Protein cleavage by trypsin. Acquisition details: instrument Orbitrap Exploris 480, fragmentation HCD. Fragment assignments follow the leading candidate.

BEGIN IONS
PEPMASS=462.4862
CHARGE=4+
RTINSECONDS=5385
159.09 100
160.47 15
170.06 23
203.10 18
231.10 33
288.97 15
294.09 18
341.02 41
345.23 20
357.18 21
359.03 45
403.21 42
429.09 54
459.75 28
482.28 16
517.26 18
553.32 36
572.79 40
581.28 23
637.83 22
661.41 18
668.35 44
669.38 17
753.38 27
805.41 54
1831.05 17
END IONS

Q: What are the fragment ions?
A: y3 +GLR at 345.23, y4 +H at 482.28, y5 +A at 553.32, y6 +D at 668.35, y7 +H at 805.41, y7^2 at 403.21, y8^2 +I at 459.75, y9^2 +D at 517.26, y10^2 +Q at 581.28, y11^2 +L at 637.83, y10-NH3^2 at 572.79, internal-TE-CO at 203.10, internal-TE at 231.10, internal-LQD at 357.18, imm W at 159.09

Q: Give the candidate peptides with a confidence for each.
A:
#1 GVWTELQDIHDAHGLR	99%

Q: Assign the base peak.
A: The ion at m/z 159.09 is imm W, corresponding to the immonium ion of tryptophan.

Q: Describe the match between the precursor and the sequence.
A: Expected m/z 462.4853; deviation +1.9 ppm.

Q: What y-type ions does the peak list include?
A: y3, y4, y5, y6, y7, y8, y9, y10 and y11.

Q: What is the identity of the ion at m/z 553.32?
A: The signal at m/z 553.32 corresponds to y5, namely the last 5 residues (AHGLR), charge 1+.